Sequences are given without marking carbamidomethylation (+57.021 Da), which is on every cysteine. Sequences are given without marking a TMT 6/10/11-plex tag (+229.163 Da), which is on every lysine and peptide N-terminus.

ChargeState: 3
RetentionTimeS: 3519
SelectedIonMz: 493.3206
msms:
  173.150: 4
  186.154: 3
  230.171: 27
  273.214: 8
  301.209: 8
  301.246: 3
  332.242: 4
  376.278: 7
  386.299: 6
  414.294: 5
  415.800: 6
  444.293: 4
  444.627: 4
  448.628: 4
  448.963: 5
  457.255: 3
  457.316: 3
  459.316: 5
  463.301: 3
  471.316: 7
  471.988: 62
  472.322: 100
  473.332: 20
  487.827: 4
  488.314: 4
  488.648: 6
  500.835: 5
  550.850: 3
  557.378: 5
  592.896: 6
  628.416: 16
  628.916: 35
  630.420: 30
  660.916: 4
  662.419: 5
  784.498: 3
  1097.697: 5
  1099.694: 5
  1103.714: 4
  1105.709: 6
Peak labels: {"472.322": "parent-CH4SO³⁺ iso1", "471.988": "parent-CH4SO³⁺", "230.171": "cleaved tag", "473.332": "y2", "301.209": "b1", "273.214": "a1", "376.278": "y1", "386.299": "a2", "415.800": "y3²⁺", "414.294": "b2", "459.316": "y4²⁺"}
Best candidate: ALM(ox)SKPK (confidence 0.90)
Formula: C58[13C]12H123N12[15N]3O16S
Error: +6.3 ppm
Share of listed intensity explained: 57%
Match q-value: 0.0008
Organism: Desulfitobacterium hafniense
Order taken from the database: none

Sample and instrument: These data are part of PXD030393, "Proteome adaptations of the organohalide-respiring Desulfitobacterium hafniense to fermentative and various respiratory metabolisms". organism=Desulfitobacterium hafniense DCB-2. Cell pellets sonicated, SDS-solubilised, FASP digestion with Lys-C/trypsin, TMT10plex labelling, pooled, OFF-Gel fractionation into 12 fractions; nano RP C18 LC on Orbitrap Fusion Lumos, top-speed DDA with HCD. Digestion was done with trypsin. Instrument: Orbitrap Fusion Lumos (fragmentation by HCD).